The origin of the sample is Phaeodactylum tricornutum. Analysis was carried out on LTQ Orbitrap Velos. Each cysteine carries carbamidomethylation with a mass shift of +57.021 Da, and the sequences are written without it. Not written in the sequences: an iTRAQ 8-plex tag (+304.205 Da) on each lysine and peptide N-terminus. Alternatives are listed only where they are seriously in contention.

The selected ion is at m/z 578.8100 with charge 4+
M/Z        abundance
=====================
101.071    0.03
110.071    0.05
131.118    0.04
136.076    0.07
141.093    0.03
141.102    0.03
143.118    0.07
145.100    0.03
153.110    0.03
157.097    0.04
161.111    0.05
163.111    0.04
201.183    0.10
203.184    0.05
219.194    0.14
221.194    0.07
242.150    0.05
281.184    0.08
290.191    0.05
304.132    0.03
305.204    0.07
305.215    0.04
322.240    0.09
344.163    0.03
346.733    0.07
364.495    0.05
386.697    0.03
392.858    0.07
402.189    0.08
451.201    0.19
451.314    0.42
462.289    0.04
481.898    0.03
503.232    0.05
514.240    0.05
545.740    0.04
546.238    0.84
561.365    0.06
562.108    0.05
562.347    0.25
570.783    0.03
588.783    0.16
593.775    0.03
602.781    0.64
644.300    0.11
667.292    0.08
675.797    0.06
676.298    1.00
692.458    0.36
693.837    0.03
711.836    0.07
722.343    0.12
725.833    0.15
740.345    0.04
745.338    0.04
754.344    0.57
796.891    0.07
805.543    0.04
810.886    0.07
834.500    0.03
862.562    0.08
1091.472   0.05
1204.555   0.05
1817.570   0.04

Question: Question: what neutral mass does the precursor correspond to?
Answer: Applying (m/z − 1.00728) × 4 yields 2311.211 Da.

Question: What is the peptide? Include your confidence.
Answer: SHQDGM[Oxidation]DLM[Oxidation]VGILQK, secure, 99%

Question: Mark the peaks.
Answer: y1 (451.31), y2^2 (290.19), y3 (692.46), y3^2 (346.73), y4 (805.54), y5 (862.56), b4^2 (386.70), b7 (1091.47), b7^2 (546.24), b8 (1204.56), b8^2 (602.78), b9^2 (676.30), b10^2 (725.83), b11^2 (754.34), b12^2 (810.89), y2-H2O (561.37), y2-NH3 (562.35), b8-H2O^2 (593.78), b9-H2O^2 (667.29), b11-H2O^2 (745.34), int. VG (157.10), int. LQ (242.15), int. M[Oxidation]VG (304.13), Q immonium (101.07), H immonium (110.07), whole tag (305.22)

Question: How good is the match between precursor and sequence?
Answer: The theoretical m/z is 578.8104, which gives an error of -0.7 ppm.

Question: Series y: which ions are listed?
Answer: y1, y2, y3, y4 and y5.

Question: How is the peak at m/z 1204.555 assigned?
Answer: Assignment for m/z 1204.555: b8, i.e. the first 8 residues (SHQDGMDL), charge 1+.